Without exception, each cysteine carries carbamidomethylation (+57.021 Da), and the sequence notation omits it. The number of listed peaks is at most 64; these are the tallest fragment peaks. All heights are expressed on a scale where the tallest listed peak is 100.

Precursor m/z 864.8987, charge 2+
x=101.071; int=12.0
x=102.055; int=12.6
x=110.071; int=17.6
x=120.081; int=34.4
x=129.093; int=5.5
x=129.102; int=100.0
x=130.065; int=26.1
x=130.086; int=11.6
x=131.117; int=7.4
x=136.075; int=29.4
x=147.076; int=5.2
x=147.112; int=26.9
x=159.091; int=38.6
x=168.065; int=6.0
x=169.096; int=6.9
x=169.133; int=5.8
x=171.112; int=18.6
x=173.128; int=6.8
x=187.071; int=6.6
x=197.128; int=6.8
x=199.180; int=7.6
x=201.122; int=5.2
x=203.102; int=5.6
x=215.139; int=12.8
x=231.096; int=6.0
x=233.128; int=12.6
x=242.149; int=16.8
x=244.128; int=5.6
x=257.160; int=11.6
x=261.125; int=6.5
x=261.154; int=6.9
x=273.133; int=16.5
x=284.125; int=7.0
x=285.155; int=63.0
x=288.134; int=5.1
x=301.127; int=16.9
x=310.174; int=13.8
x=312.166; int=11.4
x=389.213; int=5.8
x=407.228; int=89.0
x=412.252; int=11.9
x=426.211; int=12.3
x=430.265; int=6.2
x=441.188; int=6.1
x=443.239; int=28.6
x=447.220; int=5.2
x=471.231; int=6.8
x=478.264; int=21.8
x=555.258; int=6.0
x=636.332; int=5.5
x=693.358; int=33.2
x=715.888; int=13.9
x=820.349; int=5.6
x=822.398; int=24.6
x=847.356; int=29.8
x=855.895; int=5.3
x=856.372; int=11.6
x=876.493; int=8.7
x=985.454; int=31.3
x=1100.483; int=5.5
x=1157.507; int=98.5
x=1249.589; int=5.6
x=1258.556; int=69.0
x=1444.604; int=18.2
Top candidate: IGNWTGDYEGGTAPYK (prob. 0.99)
Elemental formula: C78H109N19O26; Calculated monoisotopic mass: 1727.7791 Da; Error: +2.2 ppm; Share of listed intensity explained: 70%; Bond coverage: 13 of 15; Protein's organism: Homo sapiens
Explained peaks: 102.06 -> imm E, 129.10 -> y1-H2O, 130.09 -> y1-NH3, 136.08 -> imm Y, 147.11 -> y1, 159.09 -> imm W, 169.10 -> int. AP, 171.11 -> b2, 187.07 -> int. EG, 233.13 -> int. PY-CO, 257.16 -> a3, 261.13 -> int. PY, 273.13 -> int. NW-CO, 285.16 -> b3, 288.13 -> int. WT, 301.13 -> int. NW, 310.17 -> y2, 407.23 -> y3, 443.24 -> a4, 471.23 -> b4, 478.26 -> y4, 555.26 -> b5-NH3, 636.33 -> y6, 693.36 -> y7, 822.40 -> y8, 855.90 -> prec-H2O++, 985.45 -> y9, 1100.48 -> y10, 1157.51 -> y11, 1258.56 -> y12

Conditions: The sample is from Homo sapiens. The sample: material: ejaculated spermatozoa. Fragmentation type: HCD.